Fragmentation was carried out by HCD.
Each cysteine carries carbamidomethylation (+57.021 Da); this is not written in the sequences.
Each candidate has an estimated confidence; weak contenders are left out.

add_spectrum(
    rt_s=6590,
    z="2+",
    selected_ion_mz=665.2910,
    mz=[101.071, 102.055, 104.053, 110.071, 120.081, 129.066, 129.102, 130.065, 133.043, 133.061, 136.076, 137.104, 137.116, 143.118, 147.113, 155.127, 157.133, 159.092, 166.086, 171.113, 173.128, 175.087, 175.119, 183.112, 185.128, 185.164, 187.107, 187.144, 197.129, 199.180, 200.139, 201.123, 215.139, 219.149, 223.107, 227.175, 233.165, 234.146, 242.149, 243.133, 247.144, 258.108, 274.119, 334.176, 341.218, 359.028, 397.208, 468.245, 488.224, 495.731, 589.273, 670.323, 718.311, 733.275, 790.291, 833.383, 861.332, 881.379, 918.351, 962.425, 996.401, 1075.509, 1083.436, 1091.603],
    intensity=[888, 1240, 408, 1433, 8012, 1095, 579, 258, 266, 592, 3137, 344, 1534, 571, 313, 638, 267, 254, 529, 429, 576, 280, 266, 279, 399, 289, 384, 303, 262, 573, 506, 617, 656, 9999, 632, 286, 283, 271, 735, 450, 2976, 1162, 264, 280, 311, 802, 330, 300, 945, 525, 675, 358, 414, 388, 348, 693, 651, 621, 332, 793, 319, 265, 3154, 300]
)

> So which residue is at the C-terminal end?
F, phenylalanine.

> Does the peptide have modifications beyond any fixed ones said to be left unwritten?
The answer is no.

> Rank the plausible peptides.
FVSDYETHGAGF
Est. probability: 99%
Lower-ranked matches: none

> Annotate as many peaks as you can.
a(2) 219.15, immonium F 120.08, y(10) 1083.44, immonium Y 136.08, b(2) 247.14, immonium H 110.07, immonium E 102.06, int(GA) 129.07, y(5) 488.22, int(GA-28) 101.07, y(6) 589.27, y(2) 223.11, y(8) 881.38, y(1) 166.09, y(7) 718.31, int(VS) 187.11, y(9) 996.40, b(3) 334.18

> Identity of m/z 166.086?
m/z 166.086 is identified as y(1), representing the last residue (F), charge 1+.

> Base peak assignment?
The ion a(2) gives the peak at m/z 219.149; it corresponds to the first 2 residues (FV), charge 1+, minus CO.

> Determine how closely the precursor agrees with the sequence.
The error is +0.1 ppm, given a calculated m/z of 665.2909.